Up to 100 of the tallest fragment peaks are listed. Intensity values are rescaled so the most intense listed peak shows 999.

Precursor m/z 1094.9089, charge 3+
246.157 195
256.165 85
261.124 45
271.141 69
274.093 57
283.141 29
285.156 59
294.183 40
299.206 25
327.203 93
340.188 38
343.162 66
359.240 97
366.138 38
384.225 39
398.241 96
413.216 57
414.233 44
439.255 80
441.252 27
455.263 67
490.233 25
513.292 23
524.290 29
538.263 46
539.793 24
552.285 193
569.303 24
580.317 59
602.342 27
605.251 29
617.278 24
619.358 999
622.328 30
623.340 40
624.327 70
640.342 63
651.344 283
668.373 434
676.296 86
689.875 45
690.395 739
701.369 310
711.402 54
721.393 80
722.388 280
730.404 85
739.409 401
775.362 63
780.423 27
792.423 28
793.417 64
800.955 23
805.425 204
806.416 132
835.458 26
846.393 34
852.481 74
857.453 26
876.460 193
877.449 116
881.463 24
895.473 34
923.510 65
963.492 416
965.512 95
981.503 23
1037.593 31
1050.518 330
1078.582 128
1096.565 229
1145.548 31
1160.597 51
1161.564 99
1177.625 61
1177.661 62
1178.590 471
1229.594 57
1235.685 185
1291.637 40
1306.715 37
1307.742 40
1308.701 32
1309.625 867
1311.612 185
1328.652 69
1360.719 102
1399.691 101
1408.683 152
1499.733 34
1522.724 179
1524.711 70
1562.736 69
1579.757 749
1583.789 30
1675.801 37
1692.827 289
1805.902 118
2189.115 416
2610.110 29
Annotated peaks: 246.157 is y2, 256.165 is b3, 261.124 is internal-PY, 271.141 is internal-GNV, 285.156 is internal-NVA, 299.206 is a4, 327.203 is b4, 340.188 is internal-PEL, 359.240 is y3, 384.225 is internal-IGNV, 398.241 is b5, 414.233 is internal-LVNS, 439.255 is internal-PELV, 455.263 is b6, 552.285 is b7-17, 569.303 is b7, 619.358 is y5, 651.344 is b8-17, 668.373 is b8, 690.395 is y6, 721.393 is b9-18, 722.388 is b9-17, 739.409 is b9, 805.425 is y7, 876.460 is y8, 963.492 is y9, 965.512 is b11, 1050.518 is y10, 1078.582 is b12, 1161.564 is y11-17, 1177.661 is b13, 1178.590 is y11, 1309.625 is y12, 1360.719 is b15-18, 1408.683 is y13, 1522.724 is y14, 1562.736 is y15-17, 1579.757 is y15, 1675.801 is y16-17, 1692.827 is y16, 1805.902 is y17
What it could be:
1) AALAAGNVAPELVNSVIIGNVMQSSADAPYIAR, probability 99%
Elemental formula: C143H236N40O46S
Calculated mass: 3281.7078 Da
Intensity explained: 70%
Bond coverage: 25 of 32
Taxon: Danio rerio
Neutral mass: 3281.705 Da
Stretches of unproven order: A1-L3, P10-E11, N14-V16, P29-Y30, A32-R33

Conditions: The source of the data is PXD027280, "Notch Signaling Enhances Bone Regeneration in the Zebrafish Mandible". The specimen is from Danio rerio. The study asks how Notch signaling affects bone regeneration after mandibular injury in zebrafish, using pharmacological Notch inhibition and conditional transgenic Notch stimulation. Proteomics of the regenerating mandible tissue was used to examine how Notch shapes the metabolic landscape of the callus. Sample details: material: regenerating mandible tissue. Cleavage enzyme: trypsin. Mass spectrometer: Q Exactive HF. Fragment m/z values are singly charged equivalents where a charge could be assigned, and as recorded otherwise.